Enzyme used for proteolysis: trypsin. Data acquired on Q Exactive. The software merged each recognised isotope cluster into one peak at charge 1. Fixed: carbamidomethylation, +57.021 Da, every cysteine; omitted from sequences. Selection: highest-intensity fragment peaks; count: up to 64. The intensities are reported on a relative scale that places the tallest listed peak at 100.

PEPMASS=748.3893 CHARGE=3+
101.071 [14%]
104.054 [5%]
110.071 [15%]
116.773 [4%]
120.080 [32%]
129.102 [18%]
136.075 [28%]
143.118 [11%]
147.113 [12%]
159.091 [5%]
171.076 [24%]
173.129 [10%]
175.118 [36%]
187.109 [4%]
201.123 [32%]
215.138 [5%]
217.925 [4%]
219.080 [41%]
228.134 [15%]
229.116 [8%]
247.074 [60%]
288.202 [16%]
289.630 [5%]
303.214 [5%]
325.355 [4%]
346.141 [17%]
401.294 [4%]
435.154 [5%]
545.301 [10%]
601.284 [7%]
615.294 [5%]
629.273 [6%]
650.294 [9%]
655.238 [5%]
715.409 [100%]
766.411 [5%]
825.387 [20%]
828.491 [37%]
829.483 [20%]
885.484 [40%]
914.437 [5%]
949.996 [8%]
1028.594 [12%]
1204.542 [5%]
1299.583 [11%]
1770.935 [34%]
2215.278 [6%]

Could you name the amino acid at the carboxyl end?
Arginine, i.e. R.

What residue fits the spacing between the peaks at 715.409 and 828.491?
Gap 113.082: leucine or isoleucine (L/I), residue mass 113.084.

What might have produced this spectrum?
DMVQPMRDELTVLGIQELR
How sure: 0.99

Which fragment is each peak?
imm Q at 101.071; imm M at 104.054; internal-TV-CO at 173.129; y1 at 175.118; internal-TV at 201.123; internal-LT at 215.138; a2 at 219.080; internal-VQ at 228.134; b2 at 247.074; y2 at 288.202; b3 at 346.141; y4 at 545.301; internal-PMRDE at 629.273; b11-NH3^2+ at 650.294; y6 at 715.409; y7 at 828.491; y15^2+ at 885.484; y9 at 1028.594; b11-NH3 at 1299.583

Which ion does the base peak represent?
m/z 715.409 is identified as y6, representing the last 6 residues (GIQELR), charge 1+.